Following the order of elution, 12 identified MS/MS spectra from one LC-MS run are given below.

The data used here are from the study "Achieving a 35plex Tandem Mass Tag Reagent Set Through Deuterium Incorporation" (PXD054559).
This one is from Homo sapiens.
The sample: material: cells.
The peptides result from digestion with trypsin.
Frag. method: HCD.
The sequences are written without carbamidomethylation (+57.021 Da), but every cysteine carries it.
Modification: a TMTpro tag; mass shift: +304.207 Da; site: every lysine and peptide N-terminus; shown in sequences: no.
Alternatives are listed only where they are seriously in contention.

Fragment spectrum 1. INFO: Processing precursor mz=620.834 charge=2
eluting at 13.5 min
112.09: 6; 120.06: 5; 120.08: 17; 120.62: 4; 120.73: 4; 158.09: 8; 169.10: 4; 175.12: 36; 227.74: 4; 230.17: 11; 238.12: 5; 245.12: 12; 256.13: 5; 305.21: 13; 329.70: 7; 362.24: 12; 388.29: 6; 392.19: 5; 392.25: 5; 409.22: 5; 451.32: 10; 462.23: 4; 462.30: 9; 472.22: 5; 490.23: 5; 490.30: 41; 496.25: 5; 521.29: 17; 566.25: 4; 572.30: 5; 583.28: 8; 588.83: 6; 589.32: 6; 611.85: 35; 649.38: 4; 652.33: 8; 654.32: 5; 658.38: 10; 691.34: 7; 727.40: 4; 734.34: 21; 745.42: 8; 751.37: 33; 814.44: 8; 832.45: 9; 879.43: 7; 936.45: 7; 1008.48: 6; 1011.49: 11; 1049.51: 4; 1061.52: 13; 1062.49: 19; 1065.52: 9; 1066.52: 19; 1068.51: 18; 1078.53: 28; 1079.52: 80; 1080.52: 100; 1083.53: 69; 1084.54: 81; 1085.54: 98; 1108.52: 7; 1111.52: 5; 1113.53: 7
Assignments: 175.12 (y1 +R), 409.22 (y3 +FS), 496.25 (y4 +S), 583.28 (y5 +S), 654.32 (y6 +A), 751.37 (y7 +P), 879.43 (y8 +Q), 362.24 (b1 +G), 490.30 (b2 +Q), 658.38 (b4 +PA), 745.42 (b5 +S), 832.45 (b6 +S), 158.09 (y1-NH3), 245.12 (y2-NH3), 392.19 (y3-NH3), 566.25 (y5-NH3), 734.34 (y7-NH3), 727.40 (b5-H2O), 814.44 (b6-H2O), 1049.51 (b8-NH3), 462.30 (a2), 238.12 (int PAS-H2O), 256.13 (int PAS), 490.23 (int PASSF), 112.09 (immonium R-NH3), 120.08 (immonium F), 305.21 (cleaved tag)
Proposed sequence: GQPASSFSR
Est. probability: 99%
PTMs: only the fixed ones
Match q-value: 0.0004
Taxon: Homo sapiens
Order taken from the database: F7-S8

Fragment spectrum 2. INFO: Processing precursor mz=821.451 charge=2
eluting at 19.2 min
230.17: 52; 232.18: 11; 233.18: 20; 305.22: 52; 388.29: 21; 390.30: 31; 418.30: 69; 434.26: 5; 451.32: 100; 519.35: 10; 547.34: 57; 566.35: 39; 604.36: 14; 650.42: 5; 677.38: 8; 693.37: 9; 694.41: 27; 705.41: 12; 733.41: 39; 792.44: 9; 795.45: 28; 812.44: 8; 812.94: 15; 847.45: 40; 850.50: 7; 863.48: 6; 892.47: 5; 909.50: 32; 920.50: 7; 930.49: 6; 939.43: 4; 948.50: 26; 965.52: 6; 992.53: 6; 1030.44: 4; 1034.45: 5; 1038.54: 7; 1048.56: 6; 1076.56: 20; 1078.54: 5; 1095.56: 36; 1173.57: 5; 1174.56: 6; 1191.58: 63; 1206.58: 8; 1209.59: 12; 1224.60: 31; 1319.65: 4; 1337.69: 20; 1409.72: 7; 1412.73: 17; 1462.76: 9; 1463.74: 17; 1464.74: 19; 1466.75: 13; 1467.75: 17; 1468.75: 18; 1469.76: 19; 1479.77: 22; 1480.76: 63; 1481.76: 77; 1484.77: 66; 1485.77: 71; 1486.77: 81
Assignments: 451.32 (y1 +K), 566.35 (y2 +D), 694.41 (y3 +Q), 795.45 (y4 +T), 909.50 (y5 +N), 1038.54 (y6 +E), 1095.56 (y7 +G), 1224.60 (y8 +E), 418.30 (b1 +L), 547.34 (b2 +E), 604.36 (b3 +G), 733.41 (b4 +E), 847.45 (b5 +N), 948.50 (b6 +T), 1076.56 (b7 +Q), 1191.58 (b8 +D), 677.38 (y3-NH3), 892.47 (y5-NH3), 1078.54 (y7-NH3), 1206.58 (y8-H2O), 930.49 (b6-H2O), 1173.57 (b8-H2O), 1174.56 (b8-NH3), 390.30 (a1), 519.35 (a2), 705.41 (a4), 920.50 (a6), 1048.56 (a7), 812.44 (p-H2O(2+)), 812.94 (p-NH3(2+)), 305.22 (cleaved tag)
Proposed sequence: LEGENTQDK
Est. probability: 99%
PTMs: only the fixed ones
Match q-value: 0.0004
Taxon: Homo sapiens
Order taken from the database: none
Probable co-eluting peptide: ETSAVAEAQK, 2+, precursor 821.47. Ions: 650.42 (y3), 693.37 (b4), 792.44 (b5), 850.50 (y5), 863.48 (b6), 992.53 (b7)

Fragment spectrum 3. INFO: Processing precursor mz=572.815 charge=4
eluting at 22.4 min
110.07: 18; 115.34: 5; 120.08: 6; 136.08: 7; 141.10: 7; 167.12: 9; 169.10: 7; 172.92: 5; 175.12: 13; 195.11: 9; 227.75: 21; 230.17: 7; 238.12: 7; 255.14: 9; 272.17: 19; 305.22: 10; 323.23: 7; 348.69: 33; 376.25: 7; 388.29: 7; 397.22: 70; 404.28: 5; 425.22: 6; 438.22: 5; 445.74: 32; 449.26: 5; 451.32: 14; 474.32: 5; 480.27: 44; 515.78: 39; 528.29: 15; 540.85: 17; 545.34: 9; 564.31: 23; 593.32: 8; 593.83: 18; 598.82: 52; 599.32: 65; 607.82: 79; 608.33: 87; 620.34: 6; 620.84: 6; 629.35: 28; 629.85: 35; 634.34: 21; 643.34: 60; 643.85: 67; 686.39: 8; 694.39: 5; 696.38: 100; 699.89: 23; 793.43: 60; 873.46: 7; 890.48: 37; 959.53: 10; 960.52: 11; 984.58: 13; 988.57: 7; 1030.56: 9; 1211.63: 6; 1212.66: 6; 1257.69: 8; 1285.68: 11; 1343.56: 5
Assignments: 175.12 (y1 +R), 272.17 (y2 +P), 528.29 (y5 +AGQ), 599.32 (y6 +A), 696.38 (y7 +P), 348.69 (y7(2+)), 793.43 (y8 +P), 397.22 (y8(2+)), 890.48 (y9 +P), 445.74 (y9(2+)), 629.85 (y13(2+)), 376.25 (b1 +A), 959.53 (b7), 480.27 (b7(2+)), 1030.56 (b8 +A), 515.78 (b8(2+)), 564.31 (b9(2+) +P), 607.82 (b10(2+) +S), 1285.68 (b11 +A), 643.34 (b11(2+)), 699.89 (b12(2+) +L), 255.14 (y2-NH3), 873.46 (y9-NH3), 620.84 (y13-H2O(2+)), 598.82 (b10-H2O(2+)), 634.34 (b11-H2O(2+)), 1257.69 (a11), 141.10 (int PA-CO), 167.12 (int PP-CO), 169.10 (int PA), 195.11 (int PP), 425.22 (int PAAGQ), 305.22 (cleaved tag), 608.33 (b10(2+) 13C), 643.85 (b11(2+) 13C), 960.52 (b7 13C)
Proposed sequence: ARPAGSDAPSALPPPAAGQPR
Est. probability: 99%
PTMs: only the fixed ones
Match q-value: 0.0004
Taxon: Homo sapiens
Order taken from the database: R2-D7, A17-Q19

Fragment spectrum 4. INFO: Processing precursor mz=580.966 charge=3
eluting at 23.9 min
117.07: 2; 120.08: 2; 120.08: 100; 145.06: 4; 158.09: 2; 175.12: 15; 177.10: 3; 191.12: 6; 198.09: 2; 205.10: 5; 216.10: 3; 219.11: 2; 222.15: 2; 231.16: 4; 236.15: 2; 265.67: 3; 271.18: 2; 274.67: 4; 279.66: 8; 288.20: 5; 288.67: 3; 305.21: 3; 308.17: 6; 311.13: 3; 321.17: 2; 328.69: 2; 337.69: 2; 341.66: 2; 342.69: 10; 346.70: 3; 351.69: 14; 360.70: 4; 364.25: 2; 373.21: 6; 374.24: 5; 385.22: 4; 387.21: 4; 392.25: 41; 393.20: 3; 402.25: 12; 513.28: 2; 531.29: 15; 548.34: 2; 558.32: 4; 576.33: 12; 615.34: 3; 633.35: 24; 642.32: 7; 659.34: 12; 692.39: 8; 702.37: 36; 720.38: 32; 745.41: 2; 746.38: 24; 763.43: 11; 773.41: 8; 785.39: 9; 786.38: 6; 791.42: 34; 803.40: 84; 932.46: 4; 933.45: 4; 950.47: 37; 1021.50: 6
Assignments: 175.12 (y1 +R), 288.20 (y2 +L), 402.25 (y3 +N), 531.29 (y4 +E), 659.34 (y5 +Q), 746.38 (y6 +S), 803.40 (y7 +G), 950.47 (y8 +F), 1021.50 (y9 +A), 392.25 (b1 +S), 576.33 (b3 +PS), 633.35 (b4 +G), 720.38 (b5 +S), 791.42 (b6 +A), 158.09 (y1-NH3), 271.18 (y2-NH3), 385.22 (y3-NH3), 513.28 (y4-H2O), 642.32 (y5-NH3), 321.17 (y5-H2O(2+)), 785.39 (y7-H2O), 786.38 (y7-NH3), 393.20 (y7-H2O(2+)), 932.46 (y8-H2O), 933.45 (y8-NH3), 558.32 (b3-H2O), 615.34 (b4-H2O), 702.37 (b5-H2O), 773.41 (b6-H2O), 364.25 (a1), 548.34 (a3), 692.39 (a5), 763.43 (a6), 117.07 (int SG-CO), 145.06 (int SG), 177.10 (int FG-CO), 191.12 (int AF-CO), 198.09 (int SQ-H2O), 205.10 (int FG), 216.10 (int SQ), 219.11 (int AF), 120.08 (immonium F), 305.21 (cleaved tag)
Proposed sequence: SPSGSAFGSQENLR
Est. probability: 99%
PTMs: only the fixed ones
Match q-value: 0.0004
Taxon: Homo sapiens
Order taken from the database: P2-S3

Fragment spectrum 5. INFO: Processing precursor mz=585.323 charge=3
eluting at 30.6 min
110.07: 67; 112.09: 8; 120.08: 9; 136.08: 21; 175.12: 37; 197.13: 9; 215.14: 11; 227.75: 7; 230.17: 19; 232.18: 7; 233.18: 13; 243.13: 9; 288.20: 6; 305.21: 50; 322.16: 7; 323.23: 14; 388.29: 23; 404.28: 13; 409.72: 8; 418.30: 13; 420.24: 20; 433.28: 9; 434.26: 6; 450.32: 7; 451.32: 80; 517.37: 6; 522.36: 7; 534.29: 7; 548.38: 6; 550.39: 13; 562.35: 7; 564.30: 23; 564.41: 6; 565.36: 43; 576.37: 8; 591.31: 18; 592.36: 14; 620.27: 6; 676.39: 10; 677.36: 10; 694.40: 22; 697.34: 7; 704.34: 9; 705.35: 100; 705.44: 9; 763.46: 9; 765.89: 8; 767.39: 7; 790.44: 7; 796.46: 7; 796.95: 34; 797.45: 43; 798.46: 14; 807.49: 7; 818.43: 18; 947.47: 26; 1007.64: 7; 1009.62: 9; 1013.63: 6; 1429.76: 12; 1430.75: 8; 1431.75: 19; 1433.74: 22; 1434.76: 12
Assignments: 451.32 (y1 +K), 565.36 (y2 +N), 694.40 (y3 +E), 807.49 (y4 +L), 420.24 (b1 +D), 534.29 (b2 +N), 591.31 (b3 +G), 705.35 (b4 +N), 818.43 (b5 +I), 947.47 (b6 +E), 676.39 (y3-H2O), 677.36 (a4), 790.44 (a5), 305.21 (cleaved tag)
Proposed sequence: DNGNIELENK
Est. probability: 99%
PTMs: only the fixed ones
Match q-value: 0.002
Taxon: Homo sapiens
Order taken from the database: none

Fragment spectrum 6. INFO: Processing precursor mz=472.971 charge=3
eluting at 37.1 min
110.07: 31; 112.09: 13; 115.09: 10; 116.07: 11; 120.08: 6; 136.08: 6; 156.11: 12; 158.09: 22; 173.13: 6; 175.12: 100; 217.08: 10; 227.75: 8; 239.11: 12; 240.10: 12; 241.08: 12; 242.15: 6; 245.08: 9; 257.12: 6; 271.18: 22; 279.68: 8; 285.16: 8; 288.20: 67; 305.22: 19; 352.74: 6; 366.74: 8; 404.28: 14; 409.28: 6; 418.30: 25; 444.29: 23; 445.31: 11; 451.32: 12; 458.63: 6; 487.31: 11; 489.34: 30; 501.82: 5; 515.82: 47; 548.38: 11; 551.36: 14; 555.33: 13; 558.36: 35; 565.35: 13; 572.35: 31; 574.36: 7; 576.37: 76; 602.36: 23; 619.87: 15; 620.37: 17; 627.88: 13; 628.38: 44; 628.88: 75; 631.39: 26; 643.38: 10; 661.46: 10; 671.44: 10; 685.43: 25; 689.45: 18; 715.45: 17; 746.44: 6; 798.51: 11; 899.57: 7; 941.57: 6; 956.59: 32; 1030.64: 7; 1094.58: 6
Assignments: 175.12 (y1 +R), 288.20 (y2 +L), 444.29 (y4 +GV), 572.35 (y5 +Q), 685.43 (y6 +I), 798.51 (y7 +L), 899.57 (y8 +T), 956.59 (y9 +G), 366.74 (b4(2+)), 487.31 (b6(2+) +IQ), 1030.64 (b7 +G), 515.82 (b7(2+)), 565.35 (b8(2+) +V), 158.09 (y1-NH3), 271.18 (y2-NH3), 555.33 (y5-NH3), 602.36 (b3-NH3), 715.45 (b4-NH3), 285.16 (int QGV), 112.09 (immonium R-NH3), 305.22 (cleaved tag)
Proposed sequence: RGTLIQGVLR
Est. probability: 99%
PTMs: only the fixed ones
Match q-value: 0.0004
Taxon: Homo sapiens
Order taken from the database: none

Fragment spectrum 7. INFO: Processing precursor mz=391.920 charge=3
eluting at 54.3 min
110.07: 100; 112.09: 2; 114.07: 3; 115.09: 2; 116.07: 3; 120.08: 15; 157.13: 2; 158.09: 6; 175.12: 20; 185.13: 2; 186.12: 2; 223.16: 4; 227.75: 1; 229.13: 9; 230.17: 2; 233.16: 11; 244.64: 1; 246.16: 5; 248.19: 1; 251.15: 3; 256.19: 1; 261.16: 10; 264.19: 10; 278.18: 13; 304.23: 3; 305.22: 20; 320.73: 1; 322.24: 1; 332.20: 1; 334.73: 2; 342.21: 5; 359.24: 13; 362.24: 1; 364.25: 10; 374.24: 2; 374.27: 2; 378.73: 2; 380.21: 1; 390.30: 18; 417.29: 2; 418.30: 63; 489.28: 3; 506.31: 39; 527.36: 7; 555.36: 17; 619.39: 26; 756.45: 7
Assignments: 175.12 (y1 +R), 246.16 (y2 +A), 359.24 (y3 +L), 506.31 (y4 +F), 619.39 (y5 +L), 756.45 (y6 +H), 378.73 (y6(2+)), 418.30 (b1 +L), 555.36 (b2 +H), 278.18 (b2(2+)), 334.73 (b3(2+) +L), 158.09 (y1-NH3), 229.13 (y2-NH3), 342.21 (y3-NH3), 489.28 (y4-NH3), 390.30 (a1), 527.36 (a2), 157.13 (int LA-CO), 185.13 (int LA), 223.16 (int HL-CO), 233.16 (int LF-CO), 251.15 (int HL), 261.16 (int LF), 332.20 (int FLA), 374.24 (int LFL), 110.07 (immonium H), 112.09 (immonium R-NH3), 120.08 (immonium F), 305.22 (cleaved tag)
Proposed sequence: LHLFLAR
Est. probability: 99%
PTMs: only the fixed ones
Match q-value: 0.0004
Taxon: Homo sapiens
Order taken from the database: none

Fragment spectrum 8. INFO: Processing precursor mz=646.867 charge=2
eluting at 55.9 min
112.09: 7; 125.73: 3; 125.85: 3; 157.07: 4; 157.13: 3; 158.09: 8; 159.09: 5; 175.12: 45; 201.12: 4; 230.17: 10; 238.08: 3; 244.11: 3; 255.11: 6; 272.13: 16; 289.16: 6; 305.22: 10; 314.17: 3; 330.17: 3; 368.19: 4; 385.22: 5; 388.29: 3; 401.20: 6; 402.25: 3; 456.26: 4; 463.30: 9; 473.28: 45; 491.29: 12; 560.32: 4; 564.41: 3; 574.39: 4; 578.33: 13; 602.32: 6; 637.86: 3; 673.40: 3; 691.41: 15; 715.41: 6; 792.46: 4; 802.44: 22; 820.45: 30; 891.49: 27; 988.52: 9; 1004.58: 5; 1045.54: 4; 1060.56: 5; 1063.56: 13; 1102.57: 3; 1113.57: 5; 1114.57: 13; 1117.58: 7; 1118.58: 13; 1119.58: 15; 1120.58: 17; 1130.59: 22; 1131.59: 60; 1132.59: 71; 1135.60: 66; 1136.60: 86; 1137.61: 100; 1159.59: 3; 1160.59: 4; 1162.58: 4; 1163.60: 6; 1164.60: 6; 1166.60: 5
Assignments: 175.12 (y1 +R), 289.16 (y2 +N), 402.25 (y3 +L), 473.28 (y4 +A), 602.32 (y5 +E), 715.41 (y6 +L), 802.44 (y7 +S), 491.29 (b1 +W), 578.33 (b2 +S), 691.41 (b3 +L), 820.45 (b4 +E), 891.49 (b5 +A), 1004.58 (b6 +L), 158.09 (y1-NH3), 272.13 (y2-NH3), 385.22 (y3-NH3), 456.26 (y4-NH3), 560.32 (b2-H2O), 673.40 (b3-H2O), 463.30 (a1), 792.46 (a4), 637.86 (p-H2O(2+)), 314.17 (int LEA), 330.17 (int SLE), 401.20 (int SLEA), 112.09 (immonium R-NH3), 159.09 (immonium W), 305.22 (cleaved tag)
Proposed sequence: WSLEALNR
Est. probability: 99%
PTMs: only the fixed ones
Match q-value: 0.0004
Taxon: Homo sapiens
Order taken from the database: none

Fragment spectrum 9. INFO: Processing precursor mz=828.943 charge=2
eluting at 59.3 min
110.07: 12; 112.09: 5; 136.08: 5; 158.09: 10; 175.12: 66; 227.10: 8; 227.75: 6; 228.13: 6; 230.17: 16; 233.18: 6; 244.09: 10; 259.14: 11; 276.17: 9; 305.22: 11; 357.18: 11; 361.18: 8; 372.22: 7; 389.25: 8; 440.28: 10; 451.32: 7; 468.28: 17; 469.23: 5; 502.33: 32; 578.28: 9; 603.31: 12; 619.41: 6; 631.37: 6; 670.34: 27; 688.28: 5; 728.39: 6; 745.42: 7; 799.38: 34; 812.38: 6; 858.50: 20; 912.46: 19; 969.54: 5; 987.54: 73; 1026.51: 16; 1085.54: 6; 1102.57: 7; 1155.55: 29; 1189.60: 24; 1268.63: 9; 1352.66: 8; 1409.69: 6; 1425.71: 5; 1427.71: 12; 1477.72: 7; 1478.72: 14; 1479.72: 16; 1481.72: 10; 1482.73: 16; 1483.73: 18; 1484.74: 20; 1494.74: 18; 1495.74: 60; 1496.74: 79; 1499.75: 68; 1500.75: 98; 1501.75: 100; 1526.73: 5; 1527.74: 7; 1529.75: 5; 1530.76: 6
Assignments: 175.12 (y1 +R), 276.17 (y2 +T), 389.25 (y3 +I), 502.33 (y4 +I), 631.37 (y5 +E), 745.42 (y6 +N), 858.50 (y7 +L), 987.54 (y8 +E), 1102.57 (y9 +D), 1189.60 (y10 +S), 468.28 (b1 +Y), 670.34 (b3 +SD), 799.38 (b4 +E), 912.46 (b5 +L), 1026.51 (b6 +N), 1155.55 (b7 +E), 1268.63 (b8 +I), 158.09 (y1-NH3), 259.14 (y2-NH3), 372.22 (y3-NH3), 728.39 (y6-NH3), 969.54 (y8-H2O), 1085.54 (y9-NH3), 440.28 (a1), 357.18 (int ELN), 112.09 (immonium R-NH3), 136.08 (immonium Y), 305.22 (cleaved tag)
Proposed sequence: YSDELNEIITR
Est. probability: 99%
PTMs: only the fixed ones
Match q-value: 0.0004
Taxon: Homo sapiens
Order taken from the database: none

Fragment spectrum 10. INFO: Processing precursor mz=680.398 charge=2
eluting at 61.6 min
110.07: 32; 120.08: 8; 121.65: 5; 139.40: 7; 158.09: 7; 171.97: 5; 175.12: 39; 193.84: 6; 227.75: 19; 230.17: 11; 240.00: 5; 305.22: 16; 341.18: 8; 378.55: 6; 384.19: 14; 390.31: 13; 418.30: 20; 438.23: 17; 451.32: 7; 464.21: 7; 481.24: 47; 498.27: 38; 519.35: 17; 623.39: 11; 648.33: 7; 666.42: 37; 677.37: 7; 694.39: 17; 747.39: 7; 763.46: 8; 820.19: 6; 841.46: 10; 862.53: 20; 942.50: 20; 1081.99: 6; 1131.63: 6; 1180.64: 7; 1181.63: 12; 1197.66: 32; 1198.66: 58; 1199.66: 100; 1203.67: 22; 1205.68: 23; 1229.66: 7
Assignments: 175.12 (y1 +R), 498.27 (y4 +PPE), 694.39 (y6 +PV), 841.46 (y7 +F), 942.50 (y8 +T), 418.30 (b1 +L), 519.35 (b2 +T), 666.42 (b3 +F), 763.46 (b4 +P), 862.53 (b5 +V), 158.09 (y1-NH3), 384.19 (y3-NH3), 481.24 (y4-NH3), 677.37 (y6-NH3), 390.31 (a1), 120.08 (immonium F), 305.22 (cleaved tag)
Proposed sequence: LTFPVPPER
Est. probability: 90%
PTMs: only the fixed ones
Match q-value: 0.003
Taxon: Homo sapiens
Order taken from the database: P6-E8

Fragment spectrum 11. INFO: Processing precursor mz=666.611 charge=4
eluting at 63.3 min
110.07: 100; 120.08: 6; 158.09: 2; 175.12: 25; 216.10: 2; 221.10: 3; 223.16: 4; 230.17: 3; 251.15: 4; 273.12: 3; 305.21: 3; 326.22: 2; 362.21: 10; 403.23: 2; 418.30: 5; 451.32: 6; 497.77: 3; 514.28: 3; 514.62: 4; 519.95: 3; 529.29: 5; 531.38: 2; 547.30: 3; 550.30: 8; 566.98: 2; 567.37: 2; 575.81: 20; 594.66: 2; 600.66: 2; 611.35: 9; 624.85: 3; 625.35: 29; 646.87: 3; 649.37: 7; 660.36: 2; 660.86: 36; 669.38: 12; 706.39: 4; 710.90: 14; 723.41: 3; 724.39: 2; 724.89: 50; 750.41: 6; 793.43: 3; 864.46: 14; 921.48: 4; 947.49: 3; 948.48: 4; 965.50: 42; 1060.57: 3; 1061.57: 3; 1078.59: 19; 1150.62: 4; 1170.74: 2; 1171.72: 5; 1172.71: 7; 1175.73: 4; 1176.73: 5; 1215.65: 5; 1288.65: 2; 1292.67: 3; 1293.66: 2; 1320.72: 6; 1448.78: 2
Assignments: 175.12 (y1 +R), 403.23 (y3 +ID), 550.30 (y4 +F), 649.37 (y5 +V), 750.41 (y6 +T), 864.46 (y7 +N), 965.50 (y8 +T), 1078.59 (y9 +L), 1215.65 (y10 +H), 723.41 (b3 +FRD), 362.21 (b3(2+)), 497.77 (b6(2+) +PSS), 547.30 (b7(2+) +V), 1150.62 (b8 +G), 575.81 (b8(2+)), 625.35 (b9(2+) +V), 1320.72 (b10 +A), 660.86 (b10(2+)), 1448.78 (b11 +Q), 724.89 (b11(2+)), 793.43 (b12(2+) +H), 529.29 (b12(3+)), 566.98 (b13(3+) +L), 600.66 (b14(3+) +T), 158.09 (y1-NH3), 273.12 (y2-NH3), 947.49 (y8-H2O), 948.48 (y8-NH3), 1060.57 (y9-H2O), 1061.57 (y9-NH3), 706.39 (b3-NH3), 216.10 (int TN), 223.16 (int HL-CO), 251.15 (int HL), 110.07 (immonium H), 120.08 (immonium F), 305.21 (cleaved tag)
Proposed sequence: FRDPSSVGVAQHLTNTVFIDR
Est. probability: 99%
PTMs: only the fixed ones
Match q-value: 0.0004
Taxon: Homo sapiens
Order taken from the database: F1-D3, P4-S6, I19-D20

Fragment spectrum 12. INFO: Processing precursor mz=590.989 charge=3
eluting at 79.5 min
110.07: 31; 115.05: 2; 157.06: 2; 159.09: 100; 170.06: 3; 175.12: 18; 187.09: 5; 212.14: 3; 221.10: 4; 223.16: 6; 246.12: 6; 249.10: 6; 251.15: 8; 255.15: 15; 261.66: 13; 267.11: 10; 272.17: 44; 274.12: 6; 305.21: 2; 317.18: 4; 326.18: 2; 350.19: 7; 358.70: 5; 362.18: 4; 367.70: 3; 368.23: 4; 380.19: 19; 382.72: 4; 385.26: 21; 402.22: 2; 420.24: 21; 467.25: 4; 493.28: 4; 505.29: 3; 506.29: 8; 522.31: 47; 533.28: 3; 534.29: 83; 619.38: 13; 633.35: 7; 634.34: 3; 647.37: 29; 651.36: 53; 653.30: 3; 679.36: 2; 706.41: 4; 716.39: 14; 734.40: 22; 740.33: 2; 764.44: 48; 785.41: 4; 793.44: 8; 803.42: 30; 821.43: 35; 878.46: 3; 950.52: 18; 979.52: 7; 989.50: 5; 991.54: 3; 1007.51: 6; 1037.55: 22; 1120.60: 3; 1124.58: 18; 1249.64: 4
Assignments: 175.12 (y1 +R), 272.17 (y2 +P), 385.26 (y3 +L), 522.31 (y4 +H), 261.66 (y4(2+)), 651.36 (y5 +E), 326.18 (y5(2+)), 764.44 (y6 +L), 382.72 (y6(2+)), 950.52 (y7 +W), 1037.55 (y8 +S), 1124.58 (y9 +S), 420.24 (b1 +D), 534.29 (b2 +N), 647.37 (b3 +L), 734.40 (b4 +S), 821.43 (b5 +S), 1007.51 (b6 +W), 1120.60 (b7 +L), 1249.64 (b8 +E), 255.15 (y2-NH3), 368.23 (y3-NH3), 505.29 (y4-NH3), 633.35 (y5-H2O), 634.34 (y5-NH3), 317.18 (y5-H2O(2+)), 467.25 (y7-NH3(2+)), 716.39 (b4-H2O), 803.42 (b5-H2O), 989.50 (b6-H2O), 506.29 (a2), 619.38 (a3), 706.41 (a4), 793.44 (a5), 979.52 (a6), 223.16 (int HL-CO), 246.12 (int SW-CO), 249.10 (int EH-H2O), 251.15 (int HL), 267.11 (int EH), 274.12 (int SW), 362.18 (int LEH-H2O), 380.19 (int LEH), 493.28 (int LEHL), 110.07 (immonium H), 159.09 (immonium W), 305.21 (cleaved tag)
Proposed sequence: DNLSSWLEHLPR
Est. probability: 99%
PTMs: only the fixed ones
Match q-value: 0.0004
Taxon: Homo sapiens
Order taken from the database: none